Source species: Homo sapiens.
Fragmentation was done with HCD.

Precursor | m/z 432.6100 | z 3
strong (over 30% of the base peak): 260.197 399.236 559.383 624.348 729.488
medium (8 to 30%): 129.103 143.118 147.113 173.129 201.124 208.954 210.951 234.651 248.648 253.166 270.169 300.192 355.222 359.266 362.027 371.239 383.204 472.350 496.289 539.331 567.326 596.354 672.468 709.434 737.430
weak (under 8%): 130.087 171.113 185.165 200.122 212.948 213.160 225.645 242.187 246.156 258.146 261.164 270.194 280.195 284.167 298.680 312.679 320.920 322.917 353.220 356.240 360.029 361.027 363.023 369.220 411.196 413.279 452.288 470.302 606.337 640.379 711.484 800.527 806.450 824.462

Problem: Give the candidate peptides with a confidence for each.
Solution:
* LREPAGLSLVLK | 99%

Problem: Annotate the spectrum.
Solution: 129.103: y1-H2O, 130.087: y1-NH3, 143.118: int. GL-CO, 147.113: y1, 171.113: int. GL, 173.129: int. LS-CO, 185.165: int. LV-CO, 200.122: b3++, 201.124: int. LS, 213.160: int. LV, 242.187: y2-H2O, 248.648: b4++, 253.166: b2-NH3, 258.146: int. GLS, 260.197: y2, 270.194: b2, 280.195: y5++, 284.167: b5++, 300.192: int. SLV, 312.679: b6++, 356.240: y7-H2O++, 359.266: y3, 369.220: b7++, 371.239: a3, 383.204: int. REP, 399.236: b3, 413.279: int. LSLV, 472.350: y4, 496.289: b4, 539.331: a5, 559.383: y5, 567.326: b5, 596.354: a6, 606.337: b6-H2O, 624.348: b6, 672.468: y6, 709.434: a7, 711.484: y7-H2O, 729.488: y7, 737.430: b7, 800.527: y8, 806.450: b8-H2O, 824.462: b8

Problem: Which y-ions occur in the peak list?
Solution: y1, y2, y3, y4, y5, y6, y7 and y8.

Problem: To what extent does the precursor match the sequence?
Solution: The calculated m/z comes out at 432.6064, for an error of +8.4 ppm.

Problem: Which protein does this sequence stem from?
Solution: Connector enhancer of kinase suppressor of ras 1 (CNKSR1, Q969H4), residues 271 to 282.

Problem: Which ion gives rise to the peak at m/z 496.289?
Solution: m/z 496.289 = b4; the first 4 residues (LREP), charge 1+.